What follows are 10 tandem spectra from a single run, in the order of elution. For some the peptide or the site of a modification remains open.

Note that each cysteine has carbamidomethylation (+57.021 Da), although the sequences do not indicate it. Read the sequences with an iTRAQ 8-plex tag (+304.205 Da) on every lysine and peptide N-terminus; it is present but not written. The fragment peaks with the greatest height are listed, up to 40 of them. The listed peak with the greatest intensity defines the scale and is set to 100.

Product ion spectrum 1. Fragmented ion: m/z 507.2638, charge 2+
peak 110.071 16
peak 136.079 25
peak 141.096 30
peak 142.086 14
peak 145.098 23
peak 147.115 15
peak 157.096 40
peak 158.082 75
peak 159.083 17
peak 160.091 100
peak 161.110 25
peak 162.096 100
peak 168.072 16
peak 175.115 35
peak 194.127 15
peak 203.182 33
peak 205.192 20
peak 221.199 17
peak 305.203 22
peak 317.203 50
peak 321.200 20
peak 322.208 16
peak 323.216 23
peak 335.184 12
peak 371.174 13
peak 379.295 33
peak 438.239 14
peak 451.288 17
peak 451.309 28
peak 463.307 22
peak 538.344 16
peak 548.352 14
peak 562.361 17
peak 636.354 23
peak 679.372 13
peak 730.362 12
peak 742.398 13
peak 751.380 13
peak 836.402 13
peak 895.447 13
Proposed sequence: unidentified
Measured neutral mass: 1012.513 Da

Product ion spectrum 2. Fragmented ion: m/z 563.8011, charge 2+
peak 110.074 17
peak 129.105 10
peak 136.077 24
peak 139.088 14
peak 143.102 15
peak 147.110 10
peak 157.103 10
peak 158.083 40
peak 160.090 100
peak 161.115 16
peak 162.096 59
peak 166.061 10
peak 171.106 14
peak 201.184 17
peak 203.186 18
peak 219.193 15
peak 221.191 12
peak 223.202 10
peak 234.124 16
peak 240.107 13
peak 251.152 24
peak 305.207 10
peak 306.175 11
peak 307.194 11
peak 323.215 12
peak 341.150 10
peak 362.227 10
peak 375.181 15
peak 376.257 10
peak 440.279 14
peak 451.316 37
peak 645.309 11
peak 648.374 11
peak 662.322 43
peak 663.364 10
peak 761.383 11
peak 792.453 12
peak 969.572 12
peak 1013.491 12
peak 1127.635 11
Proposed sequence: unknown
Measured neutral mass: 1125.588 Da

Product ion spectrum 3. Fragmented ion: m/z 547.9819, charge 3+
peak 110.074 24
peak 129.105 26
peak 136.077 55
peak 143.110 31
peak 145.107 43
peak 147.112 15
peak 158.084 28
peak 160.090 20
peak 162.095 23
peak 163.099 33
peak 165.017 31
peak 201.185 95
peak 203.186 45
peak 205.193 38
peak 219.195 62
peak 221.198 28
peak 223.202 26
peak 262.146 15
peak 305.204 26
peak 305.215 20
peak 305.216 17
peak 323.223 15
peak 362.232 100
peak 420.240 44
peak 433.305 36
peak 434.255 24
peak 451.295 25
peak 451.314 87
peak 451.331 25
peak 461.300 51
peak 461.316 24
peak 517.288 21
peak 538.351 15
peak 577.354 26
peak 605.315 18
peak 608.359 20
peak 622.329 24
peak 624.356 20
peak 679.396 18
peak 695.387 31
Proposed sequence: no peptide assigned
Measured neutral mass: 1640.924 Da

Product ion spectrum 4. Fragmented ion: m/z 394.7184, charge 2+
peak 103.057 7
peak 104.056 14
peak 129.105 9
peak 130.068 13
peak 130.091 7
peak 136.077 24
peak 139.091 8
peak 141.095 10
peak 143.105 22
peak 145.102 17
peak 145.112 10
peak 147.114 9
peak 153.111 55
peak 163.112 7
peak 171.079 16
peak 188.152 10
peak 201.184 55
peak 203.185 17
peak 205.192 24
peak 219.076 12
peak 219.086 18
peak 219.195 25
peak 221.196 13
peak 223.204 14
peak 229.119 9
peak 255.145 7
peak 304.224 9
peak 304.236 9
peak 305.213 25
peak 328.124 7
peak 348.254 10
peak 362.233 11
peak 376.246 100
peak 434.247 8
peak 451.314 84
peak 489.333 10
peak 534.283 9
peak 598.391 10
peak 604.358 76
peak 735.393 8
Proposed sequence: unidentified
Measured neutral mass: 787.422 Da

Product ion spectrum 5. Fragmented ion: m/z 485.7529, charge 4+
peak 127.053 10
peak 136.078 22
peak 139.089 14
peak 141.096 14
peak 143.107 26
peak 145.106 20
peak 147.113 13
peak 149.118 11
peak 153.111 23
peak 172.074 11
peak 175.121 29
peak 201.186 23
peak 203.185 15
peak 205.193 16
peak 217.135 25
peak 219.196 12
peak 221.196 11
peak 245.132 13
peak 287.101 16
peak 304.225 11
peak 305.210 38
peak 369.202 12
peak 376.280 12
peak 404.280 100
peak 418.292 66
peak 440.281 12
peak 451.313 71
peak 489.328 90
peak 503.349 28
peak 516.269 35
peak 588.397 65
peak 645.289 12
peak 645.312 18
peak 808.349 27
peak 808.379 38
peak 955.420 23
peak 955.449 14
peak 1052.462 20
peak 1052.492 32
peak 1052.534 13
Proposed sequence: unidentified
Measured neutral mass: 1938.982 Da

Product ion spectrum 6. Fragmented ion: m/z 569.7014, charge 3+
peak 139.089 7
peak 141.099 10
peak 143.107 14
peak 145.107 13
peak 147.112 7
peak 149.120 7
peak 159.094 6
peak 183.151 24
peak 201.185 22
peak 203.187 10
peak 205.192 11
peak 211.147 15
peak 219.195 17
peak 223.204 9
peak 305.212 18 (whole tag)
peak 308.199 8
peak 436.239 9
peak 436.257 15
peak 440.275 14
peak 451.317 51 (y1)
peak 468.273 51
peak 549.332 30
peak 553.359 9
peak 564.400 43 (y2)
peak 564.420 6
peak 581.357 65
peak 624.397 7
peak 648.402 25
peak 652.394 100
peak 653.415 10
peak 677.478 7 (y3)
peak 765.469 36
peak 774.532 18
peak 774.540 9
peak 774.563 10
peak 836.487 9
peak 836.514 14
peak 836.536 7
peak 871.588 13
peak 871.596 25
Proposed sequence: IVQQVTGILK (30%)
Measured neutral mass: 1706.082 Da

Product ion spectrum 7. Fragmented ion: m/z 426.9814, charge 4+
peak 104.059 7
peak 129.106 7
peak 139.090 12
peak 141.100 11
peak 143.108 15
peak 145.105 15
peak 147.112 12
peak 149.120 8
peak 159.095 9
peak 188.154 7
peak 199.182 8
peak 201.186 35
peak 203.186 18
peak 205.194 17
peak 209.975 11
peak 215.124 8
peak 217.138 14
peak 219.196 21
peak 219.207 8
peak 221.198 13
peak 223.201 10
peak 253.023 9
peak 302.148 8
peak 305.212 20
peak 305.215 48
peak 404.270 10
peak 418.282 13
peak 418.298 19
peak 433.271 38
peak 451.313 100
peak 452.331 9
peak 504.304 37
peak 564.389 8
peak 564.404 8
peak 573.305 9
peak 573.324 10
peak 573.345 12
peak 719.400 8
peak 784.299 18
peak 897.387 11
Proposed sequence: none found
Measured neutral mass: 1703.896 Da

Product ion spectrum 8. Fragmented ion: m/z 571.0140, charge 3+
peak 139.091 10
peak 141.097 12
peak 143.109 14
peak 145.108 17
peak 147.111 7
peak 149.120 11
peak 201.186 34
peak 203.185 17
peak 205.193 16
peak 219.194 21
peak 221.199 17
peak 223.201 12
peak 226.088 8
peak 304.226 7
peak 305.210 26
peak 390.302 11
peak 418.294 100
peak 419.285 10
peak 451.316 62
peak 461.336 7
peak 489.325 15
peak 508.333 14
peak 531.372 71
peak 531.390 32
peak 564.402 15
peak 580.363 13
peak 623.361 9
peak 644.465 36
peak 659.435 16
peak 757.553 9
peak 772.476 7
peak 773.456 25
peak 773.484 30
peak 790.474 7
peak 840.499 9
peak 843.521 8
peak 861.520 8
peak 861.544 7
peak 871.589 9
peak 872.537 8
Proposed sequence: no reliable match
Measured neutral mass: 1710.020 Da

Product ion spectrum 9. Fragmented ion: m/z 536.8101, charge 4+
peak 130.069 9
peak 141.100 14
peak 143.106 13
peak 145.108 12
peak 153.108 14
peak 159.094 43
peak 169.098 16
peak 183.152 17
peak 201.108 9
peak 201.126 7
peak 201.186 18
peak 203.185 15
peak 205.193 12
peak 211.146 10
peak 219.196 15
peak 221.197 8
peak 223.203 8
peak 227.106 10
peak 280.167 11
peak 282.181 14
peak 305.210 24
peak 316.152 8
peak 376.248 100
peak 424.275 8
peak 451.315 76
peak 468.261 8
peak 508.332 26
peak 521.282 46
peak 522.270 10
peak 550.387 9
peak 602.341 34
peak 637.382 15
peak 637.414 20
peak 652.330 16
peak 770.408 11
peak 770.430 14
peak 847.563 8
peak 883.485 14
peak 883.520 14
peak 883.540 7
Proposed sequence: none found
Measured neutral mass: 2143.211 Da

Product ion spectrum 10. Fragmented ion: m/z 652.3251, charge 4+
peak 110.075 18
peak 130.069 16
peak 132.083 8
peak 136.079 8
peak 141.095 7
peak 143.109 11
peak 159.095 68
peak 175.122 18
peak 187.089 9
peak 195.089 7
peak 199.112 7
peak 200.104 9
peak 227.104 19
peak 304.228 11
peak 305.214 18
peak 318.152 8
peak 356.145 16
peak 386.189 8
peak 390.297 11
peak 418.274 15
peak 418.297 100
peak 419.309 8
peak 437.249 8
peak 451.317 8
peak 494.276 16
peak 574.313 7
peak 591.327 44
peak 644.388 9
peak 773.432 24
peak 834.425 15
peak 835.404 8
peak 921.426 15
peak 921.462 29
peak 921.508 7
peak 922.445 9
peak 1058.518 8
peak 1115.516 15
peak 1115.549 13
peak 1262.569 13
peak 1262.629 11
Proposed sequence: no confident match
Measured neutral mass: 2605.271 Da

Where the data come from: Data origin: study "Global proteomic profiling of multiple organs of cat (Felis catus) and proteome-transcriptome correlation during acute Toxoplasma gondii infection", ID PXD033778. In terms of species, the sample is from Felis catus. Tissue lysed in urea/thiourea, trypsin digestion, 8-plex iTRAQ labelling, SCX into 20 fractions, nanoLC on C18, TripleTOF 5600 data-dependent acquisition. Recorded for this sample: time: 7 days post-infection. Proteolysis: trypsin. These spectra were measured on TripleTOF 5600.